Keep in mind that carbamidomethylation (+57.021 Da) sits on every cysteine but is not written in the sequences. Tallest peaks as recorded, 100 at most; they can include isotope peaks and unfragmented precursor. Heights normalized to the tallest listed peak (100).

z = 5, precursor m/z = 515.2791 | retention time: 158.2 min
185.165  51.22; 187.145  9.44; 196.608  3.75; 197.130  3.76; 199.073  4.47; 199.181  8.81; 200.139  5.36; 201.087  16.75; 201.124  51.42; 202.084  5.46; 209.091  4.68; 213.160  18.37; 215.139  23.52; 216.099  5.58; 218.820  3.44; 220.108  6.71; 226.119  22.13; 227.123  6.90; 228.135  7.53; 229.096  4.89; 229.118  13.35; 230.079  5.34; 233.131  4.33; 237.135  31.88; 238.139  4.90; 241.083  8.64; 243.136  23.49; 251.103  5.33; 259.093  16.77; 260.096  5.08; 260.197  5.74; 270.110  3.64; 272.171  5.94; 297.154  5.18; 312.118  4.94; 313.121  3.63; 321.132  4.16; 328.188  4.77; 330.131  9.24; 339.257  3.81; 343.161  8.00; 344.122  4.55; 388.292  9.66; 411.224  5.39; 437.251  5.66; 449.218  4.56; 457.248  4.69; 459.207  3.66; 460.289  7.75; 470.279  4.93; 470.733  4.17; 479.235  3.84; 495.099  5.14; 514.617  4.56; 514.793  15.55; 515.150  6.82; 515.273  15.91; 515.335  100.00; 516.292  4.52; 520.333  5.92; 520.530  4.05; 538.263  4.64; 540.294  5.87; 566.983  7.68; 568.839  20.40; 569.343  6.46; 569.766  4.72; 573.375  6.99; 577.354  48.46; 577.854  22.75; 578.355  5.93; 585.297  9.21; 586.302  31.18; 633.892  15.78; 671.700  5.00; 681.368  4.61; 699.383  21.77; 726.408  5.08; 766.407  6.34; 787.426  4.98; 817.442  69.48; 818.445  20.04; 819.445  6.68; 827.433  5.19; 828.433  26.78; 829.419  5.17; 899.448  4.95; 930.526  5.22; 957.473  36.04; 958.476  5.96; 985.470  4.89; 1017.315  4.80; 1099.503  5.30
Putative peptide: no reliable match
Precursor neutral mass: 2571.359 Da

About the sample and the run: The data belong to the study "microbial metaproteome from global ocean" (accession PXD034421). Origin (species): Escherichia coli. Recorded for this sample: material: seawater plankton. Digested with trypsin. Spectra from Q Exactive.